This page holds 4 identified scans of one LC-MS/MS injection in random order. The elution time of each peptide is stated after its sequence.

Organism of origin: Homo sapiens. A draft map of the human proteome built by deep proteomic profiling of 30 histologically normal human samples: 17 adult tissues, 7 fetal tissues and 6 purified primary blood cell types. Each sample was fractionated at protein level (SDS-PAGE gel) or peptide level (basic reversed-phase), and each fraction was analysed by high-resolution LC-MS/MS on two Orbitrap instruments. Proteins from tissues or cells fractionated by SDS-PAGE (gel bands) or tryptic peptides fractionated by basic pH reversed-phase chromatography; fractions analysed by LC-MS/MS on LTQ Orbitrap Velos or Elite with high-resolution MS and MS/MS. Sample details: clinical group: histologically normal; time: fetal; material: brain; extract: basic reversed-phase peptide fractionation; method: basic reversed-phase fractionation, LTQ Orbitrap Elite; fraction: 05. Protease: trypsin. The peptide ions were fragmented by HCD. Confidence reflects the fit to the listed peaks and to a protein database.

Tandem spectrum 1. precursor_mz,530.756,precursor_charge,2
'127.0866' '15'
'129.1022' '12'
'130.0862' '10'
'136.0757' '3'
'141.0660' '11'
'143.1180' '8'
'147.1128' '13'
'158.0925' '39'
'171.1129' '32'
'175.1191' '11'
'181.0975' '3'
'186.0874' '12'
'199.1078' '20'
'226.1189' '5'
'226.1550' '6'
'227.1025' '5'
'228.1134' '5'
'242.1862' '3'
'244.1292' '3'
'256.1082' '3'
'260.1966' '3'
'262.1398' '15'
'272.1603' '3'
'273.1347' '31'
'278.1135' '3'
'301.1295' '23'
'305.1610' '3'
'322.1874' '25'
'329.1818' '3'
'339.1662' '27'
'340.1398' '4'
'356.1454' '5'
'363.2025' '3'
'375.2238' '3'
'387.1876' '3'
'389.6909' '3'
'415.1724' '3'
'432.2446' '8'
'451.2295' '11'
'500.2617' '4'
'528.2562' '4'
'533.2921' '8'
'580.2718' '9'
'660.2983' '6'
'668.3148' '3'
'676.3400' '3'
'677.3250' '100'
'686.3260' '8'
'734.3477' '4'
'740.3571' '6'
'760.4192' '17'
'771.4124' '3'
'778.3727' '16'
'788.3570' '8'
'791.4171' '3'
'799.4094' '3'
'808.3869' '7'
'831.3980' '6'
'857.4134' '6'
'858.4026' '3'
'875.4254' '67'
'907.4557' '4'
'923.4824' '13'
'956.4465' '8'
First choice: NAPTPQ[+0.9840]EFR (0.99)
Peak labels:
- 175.1191: y1
- 322.1874: y2
- 451.2295: y3
- 580.2718: y4
- 677.3250: y5
- 339.1662: y5^2+
- 778.3727: y6
- 389.6909: y6^2+
- 875.4254: y7
- 186.0874: b2
- 305.1610: y2-NH3
- 660.2983: y5-NH3
- 857.4134: y7-H2O
- 858.4026: y7-NH3
- 158.0925: a2
- 171.1129: internal PT-CO
- 181.0975: internal PT-H2O
- 199.1078: internal PT
- 227.1025: internal PQ[+0.9840]
- 356.1454: internal PQ[+0.9840]E
Elution time: 46.2 minutes

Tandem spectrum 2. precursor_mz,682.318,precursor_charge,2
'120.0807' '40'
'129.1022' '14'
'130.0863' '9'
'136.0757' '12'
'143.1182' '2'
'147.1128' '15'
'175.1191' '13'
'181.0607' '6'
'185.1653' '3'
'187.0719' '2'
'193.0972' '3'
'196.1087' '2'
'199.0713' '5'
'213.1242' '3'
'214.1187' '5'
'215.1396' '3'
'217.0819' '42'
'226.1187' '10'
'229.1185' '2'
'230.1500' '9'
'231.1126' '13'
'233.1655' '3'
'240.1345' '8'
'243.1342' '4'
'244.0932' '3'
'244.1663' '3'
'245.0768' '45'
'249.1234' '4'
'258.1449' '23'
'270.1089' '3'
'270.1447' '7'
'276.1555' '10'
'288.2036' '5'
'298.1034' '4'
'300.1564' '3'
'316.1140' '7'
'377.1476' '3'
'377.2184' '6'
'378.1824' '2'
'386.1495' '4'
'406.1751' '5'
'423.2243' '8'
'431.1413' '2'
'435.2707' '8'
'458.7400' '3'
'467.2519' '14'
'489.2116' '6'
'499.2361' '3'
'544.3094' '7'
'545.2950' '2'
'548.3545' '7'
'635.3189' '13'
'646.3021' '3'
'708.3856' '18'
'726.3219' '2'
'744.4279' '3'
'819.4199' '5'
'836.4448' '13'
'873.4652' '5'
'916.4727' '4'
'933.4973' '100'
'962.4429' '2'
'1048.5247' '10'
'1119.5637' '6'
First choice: DQ[+0.9840]ADPQC[+57.0215]LFLR (0.99)
Peak labels:
- 175.1191: y1
- 288.2036: y2
- 435.2707: y3
- 548.3545: y4
- 708.3856: y5
- 836.4448: y6
- 933.4973: y7
- 467.2519: y7^2+
- 1048.5247: y8
- 1119.5637: y9
- 245.0768: b2
- 316.1140: b3
- 431.1413: b4
- 819.4199: y6-NH3
- 916.4727: y7-NH3
- 458.7400: y7-NH3^2+
- 298.1034: b3-H2O
- 217.0819: a2
- 187.0719: internal AD
- 226.1187: internal PQ
- 386.1495: internal PQC[+57.0215]
- 499.2361: internal PQC[+57.0215]L
- 646.3021: internal PQC[+57.0215]LF
- 120.0807: F immonium
Elution time: 75.7 minutes

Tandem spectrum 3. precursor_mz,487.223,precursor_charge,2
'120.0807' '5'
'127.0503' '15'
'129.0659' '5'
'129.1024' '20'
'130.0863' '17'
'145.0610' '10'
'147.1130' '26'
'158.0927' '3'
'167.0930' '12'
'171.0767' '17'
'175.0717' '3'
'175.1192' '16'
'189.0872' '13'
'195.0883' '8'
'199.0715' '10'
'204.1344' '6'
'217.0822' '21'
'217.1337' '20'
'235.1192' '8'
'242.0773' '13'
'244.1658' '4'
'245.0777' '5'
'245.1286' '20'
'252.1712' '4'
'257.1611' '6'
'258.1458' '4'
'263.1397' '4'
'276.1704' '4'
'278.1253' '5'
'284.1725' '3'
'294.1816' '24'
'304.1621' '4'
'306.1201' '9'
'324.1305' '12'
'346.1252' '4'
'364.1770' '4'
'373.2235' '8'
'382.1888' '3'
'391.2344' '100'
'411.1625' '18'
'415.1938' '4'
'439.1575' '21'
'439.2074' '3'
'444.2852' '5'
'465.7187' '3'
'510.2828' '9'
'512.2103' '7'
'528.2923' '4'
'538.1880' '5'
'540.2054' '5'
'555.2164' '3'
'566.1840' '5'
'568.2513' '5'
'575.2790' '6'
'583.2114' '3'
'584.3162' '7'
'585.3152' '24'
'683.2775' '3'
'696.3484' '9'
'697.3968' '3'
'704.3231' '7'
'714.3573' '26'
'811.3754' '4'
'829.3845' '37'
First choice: [+43.0058]-TDEGHPFK (0.99)
Peak labels:
- 147.1130: y1
- 294.1816: y2
- 391.2344: y3
- 528.2923: y4
- 585.3152: y5
- 714.3573: y6
- 829.3845: y7
- 415.1938: y7^2+
- 145.0610: b1
- 583.2114: b5
- 129.1024: y1-H2O
- 130.0863: y1-NH3
- 276.1704: y2-H2O
- 373.2235: y3-H2O
- 510.2828: y4-H2O
- 696.3484: y6-H2O
- 811.3754: y7-H2O
- 242.0773: b2-H2O
- 555.2164: a5
- 167.0930: internal GH-CO
- 195.0883: internal GH
- 217.0822: internal DE-CO
- 217.1337: internal PF-CO
- 235.1192: internal HP
- 245.0777: internal DE
- 245.1286: internal PF
- 306.1201: internal EGH-H2O
- 324.1305: internal EGH
- 382.1888: internal HPF
- 439.1575: internal DEGH
- 439.2074: internal GHPF
- 120.0807: F immonium
Elution time: 36.9 minutes

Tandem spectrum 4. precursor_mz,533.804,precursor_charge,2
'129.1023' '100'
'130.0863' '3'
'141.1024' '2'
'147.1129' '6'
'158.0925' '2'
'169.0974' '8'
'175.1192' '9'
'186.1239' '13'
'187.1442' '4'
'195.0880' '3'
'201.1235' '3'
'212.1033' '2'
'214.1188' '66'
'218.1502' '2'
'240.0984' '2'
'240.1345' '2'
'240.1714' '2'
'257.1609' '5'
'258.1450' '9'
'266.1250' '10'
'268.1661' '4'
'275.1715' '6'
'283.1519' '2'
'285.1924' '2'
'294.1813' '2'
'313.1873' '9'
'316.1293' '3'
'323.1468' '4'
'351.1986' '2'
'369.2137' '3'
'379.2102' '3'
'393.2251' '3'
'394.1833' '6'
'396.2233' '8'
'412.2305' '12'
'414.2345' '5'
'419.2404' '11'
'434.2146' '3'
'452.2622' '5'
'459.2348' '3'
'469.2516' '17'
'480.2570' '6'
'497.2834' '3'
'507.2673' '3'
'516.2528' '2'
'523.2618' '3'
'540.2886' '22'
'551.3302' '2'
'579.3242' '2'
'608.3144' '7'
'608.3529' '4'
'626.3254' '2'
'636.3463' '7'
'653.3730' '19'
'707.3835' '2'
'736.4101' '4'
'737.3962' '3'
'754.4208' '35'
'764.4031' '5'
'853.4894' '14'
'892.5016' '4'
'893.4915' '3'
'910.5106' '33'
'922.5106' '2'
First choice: [+43.0058]-IGVTLAGHQK (0.99)
Peak labels:
- 147.1129: y1
- 275.1715: y2
- 412.2305: y3
- 469.2516: y4
- 540.2886: y5
- 653.3730: y6
- 754.4208: y7
- 853.4894: y8
- 910.5106: y9
- 214.1188: b2
- 313.1873: b3
- 414.2345: b4
- 130.0863: y1-NH3
- 257.1609: y2-H2O
- 258.1450: y2-NH3
- 523.2618: y5-NH3
- 636.3463: y6-NH3
- 736.4101: y7-H2O
- 737.3962: y7-NH3
- 892.5016: y9-H2O
- 893.4915: y9-NH3
- 396.2233: b4-H2O
- 129.1023: a1
- 186.1239: a2
- 285.1924: a3
- 195.0880: internal GH
- 201.1235: internal VT
- 266.1250: internal HQ
- 323.1468: internal GHQ
- 379.2102: internal LAGH
- 394.1833: internal AGHQ
Elution time: 37.7 minutes